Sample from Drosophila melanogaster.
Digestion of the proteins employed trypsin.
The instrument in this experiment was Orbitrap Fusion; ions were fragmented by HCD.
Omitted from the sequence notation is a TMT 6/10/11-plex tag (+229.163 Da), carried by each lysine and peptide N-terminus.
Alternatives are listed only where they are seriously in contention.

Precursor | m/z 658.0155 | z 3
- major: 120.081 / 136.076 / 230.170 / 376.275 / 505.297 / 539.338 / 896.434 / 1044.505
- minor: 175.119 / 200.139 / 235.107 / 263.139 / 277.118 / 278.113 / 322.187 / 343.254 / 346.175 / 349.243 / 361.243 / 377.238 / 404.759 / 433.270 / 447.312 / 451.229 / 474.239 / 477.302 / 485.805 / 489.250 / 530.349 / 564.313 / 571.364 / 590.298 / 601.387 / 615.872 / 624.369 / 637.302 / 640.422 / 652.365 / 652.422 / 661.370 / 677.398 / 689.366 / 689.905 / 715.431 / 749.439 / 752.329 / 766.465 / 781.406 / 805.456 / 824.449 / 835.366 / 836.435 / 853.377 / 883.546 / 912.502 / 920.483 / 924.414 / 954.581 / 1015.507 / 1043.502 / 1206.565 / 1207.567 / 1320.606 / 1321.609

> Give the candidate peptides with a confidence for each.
{"FQFEDFYNLYK": "99%"}

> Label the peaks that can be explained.
120.08 (imm(F)), 136.08 (imm(Y)), 230.17 (whole tag), 277.12 (internal-FE), 278.11 (internal-YN), 349.24 (a1), 376.28 (y1), 377.24 (b1), 477.30 (a2), 505.30 (b2), 539.34 (y2), 624.37 (a3), 652.37 (b3), 652.42 (y3), 749.44 (y4-NH3), 766.47 (y4), 781.41 (b4), 896.43 (b5), 912.50 (y5-NH3), 1015.51 (a6), 1043.50 (b6), 1044.51 (b6 iso1), 1206.57 (b7), 1207.57 (b7 iso1), 1320.61 (b8), 1321.61 (b8 iso1)

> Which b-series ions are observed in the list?
b1, b2, b3, b4, b5, b6, b7 and b8.